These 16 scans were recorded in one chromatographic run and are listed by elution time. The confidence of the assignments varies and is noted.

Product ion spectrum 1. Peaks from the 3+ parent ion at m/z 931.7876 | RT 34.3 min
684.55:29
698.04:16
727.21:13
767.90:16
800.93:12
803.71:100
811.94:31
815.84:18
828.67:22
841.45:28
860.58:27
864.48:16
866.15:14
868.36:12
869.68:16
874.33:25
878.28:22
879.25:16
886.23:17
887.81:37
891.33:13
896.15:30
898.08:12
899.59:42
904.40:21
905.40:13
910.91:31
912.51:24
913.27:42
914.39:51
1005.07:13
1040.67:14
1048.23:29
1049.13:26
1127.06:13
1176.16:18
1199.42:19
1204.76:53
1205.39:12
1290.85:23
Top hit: AAAGDGPSASEKEPSAPATEKDLSPPNAK
Estimated confidence: probable, 90%
Competing matches: none close
Observed mass: 2792.341 Da
Annotated peaks: 841.45 y8, 1199.42 y11, 811.94 y16^2+, 1005.07 y19^2+, 1176.16 y23^2+, 1204.76 y24^2+, 803.71 y24^3+, 1290.85 y26^2+, 698.04 b9, 914.39 b11, 913.27 b20^2+

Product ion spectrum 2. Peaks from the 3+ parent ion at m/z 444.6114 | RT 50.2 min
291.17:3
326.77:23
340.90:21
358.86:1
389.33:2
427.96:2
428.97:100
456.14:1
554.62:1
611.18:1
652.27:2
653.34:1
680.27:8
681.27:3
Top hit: REVVPVPVALPR
Estimated confidence: probable, 90%
Competing matches: none close
Observed mass: 1330.812 Da
Annotated peaks: 652.27 y6, 326.77 y6^2+, 291.17 b5^2+, 680.27 b6, 340.90 b6^2+, 653.34 y6 iso1, 681.27 b6 iso1

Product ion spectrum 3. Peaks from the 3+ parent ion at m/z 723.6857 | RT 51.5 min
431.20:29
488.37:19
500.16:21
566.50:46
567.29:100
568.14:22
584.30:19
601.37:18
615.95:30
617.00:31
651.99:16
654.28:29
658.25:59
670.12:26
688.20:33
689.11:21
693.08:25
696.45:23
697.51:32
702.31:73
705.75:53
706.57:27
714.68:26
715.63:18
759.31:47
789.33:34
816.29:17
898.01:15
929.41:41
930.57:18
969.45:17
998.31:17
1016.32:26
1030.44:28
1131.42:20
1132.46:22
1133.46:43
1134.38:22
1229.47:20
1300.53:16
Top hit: LNM(+15.99)HPYDLTVDSLDVHAGR
Estimated confidence: probable, 90%
Competing matches: none close
Observed mass: 2168.035 Da
Annotated peaks: 654.28 y6, 898.01 y16^2+, 658.25 b11^2+, 702.31 b12^2+, 816.29 b14^2+, 998.31 b18^2+, 693.08 b12-18^2+, 969.45 y9 or b17^2+

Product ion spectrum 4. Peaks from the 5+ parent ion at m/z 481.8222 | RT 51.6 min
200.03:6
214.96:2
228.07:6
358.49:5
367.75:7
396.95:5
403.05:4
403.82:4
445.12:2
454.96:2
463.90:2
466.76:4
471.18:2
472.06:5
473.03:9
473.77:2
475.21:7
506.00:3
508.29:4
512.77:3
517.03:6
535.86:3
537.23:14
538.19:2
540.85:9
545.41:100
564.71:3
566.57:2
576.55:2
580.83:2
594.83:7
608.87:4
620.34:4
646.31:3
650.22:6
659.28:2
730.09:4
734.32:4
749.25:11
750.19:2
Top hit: NILGHYVGSFEDPYHTHC(+57.02)MK
Estimated confidence: probable, 90%
Competing matches: none close
Observed mass: 2404.075 Da
Annotated peaks: 228.07 b2, 537.23 y13^3+ or y8^2+

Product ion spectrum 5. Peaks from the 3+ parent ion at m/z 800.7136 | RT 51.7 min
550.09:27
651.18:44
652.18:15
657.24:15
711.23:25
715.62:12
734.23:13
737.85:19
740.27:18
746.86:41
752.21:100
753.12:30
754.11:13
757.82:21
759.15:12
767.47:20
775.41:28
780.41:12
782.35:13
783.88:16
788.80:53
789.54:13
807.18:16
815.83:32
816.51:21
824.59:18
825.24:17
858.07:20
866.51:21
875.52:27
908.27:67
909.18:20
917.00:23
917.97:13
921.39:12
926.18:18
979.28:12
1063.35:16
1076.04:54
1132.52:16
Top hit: KDAGWYTVSAVNEAGVTTC(+57.02)NTR
Estimated confidence: probable, 90%
Competing matches: none close
Observed mass: 2399.119 Da
Annotated peaks: 550.09 y4, 651.18 y5, 752.21 y6, 908.27 y8, 979.28 y9, 740.27 y14^2+, 921.39 b8, 711.23 b13^2+, 746.86 b14^2+, 775.41 b15^2+, 825.24 b16^2+, 875.52 b17^2+, 926.18 b18^2+, 1063.35 b20^2+, 734.23 y6-18, 737.85 b14-18^2+, 815.83 b16-18^2+, 866.51 b17-18^2+, 917.00 b18-18^2+, 652.18 y5 iso1, 753.12 y6 iso1, 909.18 y8 iso1

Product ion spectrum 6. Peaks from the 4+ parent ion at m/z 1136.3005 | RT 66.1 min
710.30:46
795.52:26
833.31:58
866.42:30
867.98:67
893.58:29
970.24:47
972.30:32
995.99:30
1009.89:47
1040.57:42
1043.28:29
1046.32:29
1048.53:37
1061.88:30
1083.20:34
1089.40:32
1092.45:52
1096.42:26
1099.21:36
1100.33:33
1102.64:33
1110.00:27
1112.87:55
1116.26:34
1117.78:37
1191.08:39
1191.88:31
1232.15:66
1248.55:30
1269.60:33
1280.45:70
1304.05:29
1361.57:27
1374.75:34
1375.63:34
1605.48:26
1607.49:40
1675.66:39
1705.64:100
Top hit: RHEAFESDLAAHQDRVEHIAALAQELNELDYHEAASVNSR
Estimated confidence: probable, 90%
Competing matches: none close
Observed mass: 4541.173 Da
Annotated peaks: 833.31 y8, 970.24 y9, 1248.55 y11, 1361.57 y12, 1191.08 y32^3+, 972.30 b8, 1607.49 b14, 1705.64 b30^2+, 1280.45 b33^3+, 1304.05 b34^3+, 795.52 b21^3+ or b14-18^2+

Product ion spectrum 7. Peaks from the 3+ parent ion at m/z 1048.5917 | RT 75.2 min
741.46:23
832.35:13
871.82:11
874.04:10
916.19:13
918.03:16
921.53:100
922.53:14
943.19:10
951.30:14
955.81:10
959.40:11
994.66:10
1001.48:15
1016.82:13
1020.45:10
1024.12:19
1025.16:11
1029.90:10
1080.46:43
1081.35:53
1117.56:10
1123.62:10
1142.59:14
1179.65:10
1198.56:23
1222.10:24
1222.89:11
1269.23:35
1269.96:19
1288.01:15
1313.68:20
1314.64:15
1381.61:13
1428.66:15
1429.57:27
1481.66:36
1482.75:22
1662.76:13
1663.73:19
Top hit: VQDVPAPAPAPVPAPALAPAPVPVPAPTPVPSR
Estimated confidence: possible, 60%
Competing matches: none close
Observed mass: 3142.753 Da
Annotated peaks: 921.53 y9, 1020.45 y10, 1117.56 y11, 1313.68 y13, 1481.66 y15, 741.46 y15^2+, 918.03 y19^2+, 1001.48 y21^2+, 1142.59 b12, 1662.76 b18, 832.35 b18^2+, 916.19 b20^2+, 1198.56 y12-18, 922.53 y9 iso1, 1314.64 y13 iso1, 1482.75 y15 iso1

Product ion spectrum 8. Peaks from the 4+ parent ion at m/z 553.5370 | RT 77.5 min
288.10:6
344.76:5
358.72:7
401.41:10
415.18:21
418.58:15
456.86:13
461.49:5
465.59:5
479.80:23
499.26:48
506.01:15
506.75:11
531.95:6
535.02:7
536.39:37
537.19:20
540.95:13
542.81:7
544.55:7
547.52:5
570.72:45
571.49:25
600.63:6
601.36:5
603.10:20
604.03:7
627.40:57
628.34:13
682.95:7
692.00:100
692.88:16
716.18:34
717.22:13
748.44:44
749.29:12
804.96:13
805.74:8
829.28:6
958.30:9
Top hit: DKEMVLLEIEVMNQLNHR
Estimated confidence: probable, 90%
Competing matches: none close
Observed mass: 2210.119 Da
Annotated peaks: 456.86 y7^2+, 570.72 y9^2+, 627.40 y10^2+, 418.58 y10^3+, 692.00 y11^2+, 461.49 y11^3+, 748.44 y12^2+, 499.26 y12^3+, 804.96 y13^2+, 603.10 b5, 716.18 b6, 358.72 b6^2+, 829.28 b7, 415.18 b7^2+, 958.30 b8, 479.80 b8^2+, 536.39 b9^2+, 600.63 b10^2+, 604.03 b5 iso1, 717.22 b6 iso1

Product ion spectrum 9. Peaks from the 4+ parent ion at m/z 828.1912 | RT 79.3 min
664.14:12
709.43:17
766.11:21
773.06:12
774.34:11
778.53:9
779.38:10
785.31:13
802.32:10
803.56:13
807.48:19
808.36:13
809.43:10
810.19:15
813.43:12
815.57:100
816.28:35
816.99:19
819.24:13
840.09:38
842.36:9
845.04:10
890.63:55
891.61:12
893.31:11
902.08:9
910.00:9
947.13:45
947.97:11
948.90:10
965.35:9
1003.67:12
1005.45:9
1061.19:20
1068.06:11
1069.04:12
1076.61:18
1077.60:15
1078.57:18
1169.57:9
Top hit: GNLEQVKEYQDLLTPLLHQTTEGYPVVPK
Estimated confidence: probable, 90%
Competing matches: none close
Observed mass: 3308.736 Da
Annotated peaks: 840.09 y15^2+, 947.13 y17^2+, 1003.67 y18^2+, 1061.19 y19^2+, 709.43 b12^2+, 766.11 b13^2+, 816.28 b14^2+, 890.63 y16^2+ or y23^3+

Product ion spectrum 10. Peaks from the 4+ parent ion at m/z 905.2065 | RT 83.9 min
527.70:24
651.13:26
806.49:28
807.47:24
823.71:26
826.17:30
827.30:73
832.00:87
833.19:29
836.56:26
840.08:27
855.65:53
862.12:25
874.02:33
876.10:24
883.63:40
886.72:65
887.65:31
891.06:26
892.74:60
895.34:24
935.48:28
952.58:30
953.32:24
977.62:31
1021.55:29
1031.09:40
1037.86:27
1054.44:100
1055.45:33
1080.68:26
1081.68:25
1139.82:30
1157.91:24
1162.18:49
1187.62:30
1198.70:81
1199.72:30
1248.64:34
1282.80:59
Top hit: ISNLKENTLYQFQVSAMNIAGLGAPSTVSEC(+57.02)FK
Estimated confidence: probable, 90%
Competing matches: none close
Observed mass: 3616.797 Da
Annotated peaks: 1054.44 y9, 527.70 y9^2+, 826.17 y16^2+, 1157.91 y22^2+, 840.08 b14^2+, 883.63 b15^2+, 1162.18 b21^2+, 1282.80 b24^2+, 1055.45 y9 iso1

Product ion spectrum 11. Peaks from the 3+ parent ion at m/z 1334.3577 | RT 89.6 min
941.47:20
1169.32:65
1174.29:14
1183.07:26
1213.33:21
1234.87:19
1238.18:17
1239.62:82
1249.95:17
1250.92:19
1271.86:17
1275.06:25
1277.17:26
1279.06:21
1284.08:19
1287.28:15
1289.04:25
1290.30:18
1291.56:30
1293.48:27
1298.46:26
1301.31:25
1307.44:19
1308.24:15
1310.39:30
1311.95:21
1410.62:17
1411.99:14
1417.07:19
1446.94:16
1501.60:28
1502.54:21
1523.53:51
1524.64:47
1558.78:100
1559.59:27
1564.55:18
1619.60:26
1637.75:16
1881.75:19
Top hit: YRGEEEPFHSVGLPIGLPLSSVIPYTHFDVQFLEK
Estimated confidence: possible, 60%
Competing matches: none close
Observed mass: 4000.051 Da
Annotated peaks: 1523.53 y12, 1250.92 y22^2+, 1307.44 y23^2+, 1501.60 b13, 1881.75 b17, 941.47 b17^2+, 1183.07 b22^2+, 1239.62 b23^2+, 1279.06 b24-18^2+, 1502.54 b13 iso1, 1524.64 y12 iso1

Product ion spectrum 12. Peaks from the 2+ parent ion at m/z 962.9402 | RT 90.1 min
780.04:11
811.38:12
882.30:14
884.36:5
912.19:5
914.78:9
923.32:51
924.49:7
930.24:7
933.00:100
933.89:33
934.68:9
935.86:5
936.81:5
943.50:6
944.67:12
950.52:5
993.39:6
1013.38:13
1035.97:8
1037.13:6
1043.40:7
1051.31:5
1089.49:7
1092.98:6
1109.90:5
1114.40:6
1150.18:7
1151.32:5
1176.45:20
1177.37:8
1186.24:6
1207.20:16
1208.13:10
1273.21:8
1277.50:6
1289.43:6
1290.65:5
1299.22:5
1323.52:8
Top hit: LDEDYLYMAYADIMAK
Estimated confidence: probable, 90%
Competing matches: none close
Observed mass: 1923.866 Da
Annotated peaks: 811.38 y7, 882.30 y8, 1013.38 y9, 1176.45 y10, 912.19 b7, 1043.40 b8, 1114.40 b9, 1277.50 b10, 884.36 a7, 1177.37 y10 iso1

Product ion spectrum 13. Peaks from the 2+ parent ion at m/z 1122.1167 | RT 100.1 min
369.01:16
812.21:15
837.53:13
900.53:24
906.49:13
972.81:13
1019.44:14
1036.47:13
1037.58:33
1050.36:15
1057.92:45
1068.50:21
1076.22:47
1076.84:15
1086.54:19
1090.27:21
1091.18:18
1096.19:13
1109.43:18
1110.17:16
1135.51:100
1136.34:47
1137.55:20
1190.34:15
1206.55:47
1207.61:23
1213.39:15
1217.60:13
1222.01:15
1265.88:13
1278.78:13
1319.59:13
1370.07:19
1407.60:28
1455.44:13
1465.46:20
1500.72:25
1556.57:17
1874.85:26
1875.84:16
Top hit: VYGALFWSLAPLINVTEPPR
Estimated confidence: probable, 90%
Competing matches: none close
Observed mass: 2242.219 Da
Annotated peaks: 369.01 y3, 812.21 y7, 1135.51 y10, 1206.55 y11, 1319.59 y12, 837.53 b7, 1037.58 b9, 1874.85 b17, 906.49 b8-18, 1019.44 b9-18, 1090.27 b10-18, 1091.18 b10-18 iso1, 1136.34 y10 iso1, 1207.61 y11 iso1, 1875.84 b17 iso1

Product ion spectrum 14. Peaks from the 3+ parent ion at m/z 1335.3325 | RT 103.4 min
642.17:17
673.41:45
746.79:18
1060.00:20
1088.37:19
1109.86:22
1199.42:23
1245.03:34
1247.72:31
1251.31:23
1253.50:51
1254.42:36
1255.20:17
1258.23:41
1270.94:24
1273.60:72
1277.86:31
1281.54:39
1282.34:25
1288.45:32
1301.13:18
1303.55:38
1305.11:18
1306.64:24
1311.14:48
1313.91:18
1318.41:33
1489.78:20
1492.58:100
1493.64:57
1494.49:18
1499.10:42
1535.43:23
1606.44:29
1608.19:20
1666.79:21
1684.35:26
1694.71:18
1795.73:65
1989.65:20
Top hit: LESLTDASSPVSVLVWTTQPWTIPANQAIC(+57.02)YMPEAK
Estimated confidence: possible, 60%
Competing matches: none close
Observed mass: 4002.976 Da
Annotated peaks: 1492.58 y13, 746.79 y13^2+, 1060.00 y18^2+, 1109.86 y19^2+, 1253.50 y21^2+, 1303.55 y22^2+, 1305.11 b24^2+, 1306.64 y11-18, 1666.79 b16-18, 1247.72 b23-18^2+, 1493.64 y13 iso1

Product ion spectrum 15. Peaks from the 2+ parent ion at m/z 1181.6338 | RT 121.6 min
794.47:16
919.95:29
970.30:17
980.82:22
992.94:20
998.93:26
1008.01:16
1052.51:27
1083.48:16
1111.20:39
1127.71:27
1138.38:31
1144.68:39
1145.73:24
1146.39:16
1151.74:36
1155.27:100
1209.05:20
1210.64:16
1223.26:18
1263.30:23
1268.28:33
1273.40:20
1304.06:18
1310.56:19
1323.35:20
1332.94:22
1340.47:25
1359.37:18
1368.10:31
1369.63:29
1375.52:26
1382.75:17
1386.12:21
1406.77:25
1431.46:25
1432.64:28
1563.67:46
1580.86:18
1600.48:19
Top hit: NSLLGAVAGFGPLIFWYYVFK
Estimated confidence: possible, 60%
Competing matches: none close
Observed mass: 2361.253 Da
Annotated peaks: 1052.51 y7, 1375.52 y10, 1432.64 y11, 1310.56 b14, 970.30 b11-17

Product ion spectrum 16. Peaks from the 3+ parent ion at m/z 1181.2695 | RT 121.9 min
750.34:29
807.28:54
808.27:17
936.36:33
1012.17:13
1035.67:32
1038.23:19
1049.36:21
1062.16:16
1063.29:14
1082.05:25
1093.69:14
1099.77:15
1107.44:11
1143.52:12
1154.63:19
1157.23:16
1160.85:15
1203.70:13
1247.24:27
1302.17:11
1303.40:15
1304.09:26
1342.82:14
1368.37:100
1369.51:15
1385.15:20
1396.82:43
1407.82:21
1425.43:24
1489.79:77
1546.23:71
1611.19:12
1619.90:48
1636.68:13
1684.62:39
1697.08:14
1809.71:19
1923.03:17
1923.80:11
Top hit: NLIQLYAAIETSHEIILFMEYIEGGELFER
Estimated confidence: probable, 90%
Competing matches: none close
Observed mass: 3540.787 Da
Annotated peaks: 750.34 y6, 807.28 y7, 936.36 y8, 1049.36 y9, 1143.52 y29^3+, 1809.71 b16, 1923.03 b17, 1035.67 b18^2+, 1247.24 b21^2+, 1304.09 b22^2+, 1368.37 b23^2+, 1396.82 b24^2+, 1425.43 b25^2+, 1489.79 b26^2+, 1546.23 b27^2+, 1684.62 b29^2+, 1611.19 b28-17^2+ or b28-18^2+, 1619.90 b28^2+ or y13, 808.27 y7 iso1

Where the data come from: The proteins had been digested by trypsin. Fragmentation technique: CID. Fragment tolerance: 0.5 m/z.